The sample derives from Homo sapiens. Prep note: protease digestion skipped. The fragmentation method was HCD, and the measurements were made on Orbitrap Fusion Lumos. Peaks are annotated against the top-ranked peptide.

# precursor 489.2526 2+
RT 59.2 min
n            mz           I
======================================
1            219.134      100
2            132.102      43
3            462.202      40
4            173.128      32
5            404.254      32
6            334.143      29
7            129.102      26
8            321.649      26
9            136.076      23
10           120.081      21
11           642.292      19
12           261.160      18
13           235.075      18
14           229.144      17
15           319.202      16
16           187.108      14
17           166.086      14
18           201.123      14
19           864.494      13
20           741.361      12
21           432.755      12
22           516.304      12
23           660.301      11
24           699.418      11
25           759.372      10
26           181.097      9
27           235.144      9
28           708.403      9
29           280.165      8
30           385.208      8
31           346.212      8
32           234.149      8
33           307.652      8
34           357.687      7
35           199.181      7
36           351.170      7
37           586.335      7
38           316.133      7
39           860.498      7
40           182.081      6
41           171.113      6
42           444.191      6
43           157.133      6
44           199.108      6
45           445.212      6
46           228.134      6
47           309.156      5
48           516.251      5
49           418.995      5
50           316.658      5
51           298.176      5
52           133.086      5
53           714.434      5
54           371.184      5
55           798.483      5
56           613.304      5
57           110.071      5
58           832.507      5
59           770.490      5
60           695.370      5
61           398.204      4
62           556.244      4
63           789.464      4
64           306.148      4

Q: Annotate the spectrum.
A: 132.102 y1 +L | 219.134 y2 +S | 516.304 y5 +PTV | 235.075 b2 +M[Oxidation]S | 334.143 b3 +V | 462.202 b4 +Q | 660.301 b6 +PT | 759.372 b7 +V | 201.123 y2-H2O | 316.133 b3-H2O | 398.204 b4-CH4SO | 444.191 b4-H2O | 642.292 b6-H2O | 695.370 b7-CH4SO | 741.361 b7-H2O | 306.148 a3 | 280.165 PTV-H2O internal | 298.176 PTV internal | 385.208 PTVS internal

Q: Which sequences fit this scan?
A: M[Oxidation]SVQPTVSL
Estimated confidence: confident, 99%

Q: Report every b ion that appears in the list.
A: b2, b3, b4, b6 and b7.

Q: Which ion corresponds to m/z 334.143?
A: That's b3 at m/z 334.143, in other words the first 3 residues (MSV), charge 1+.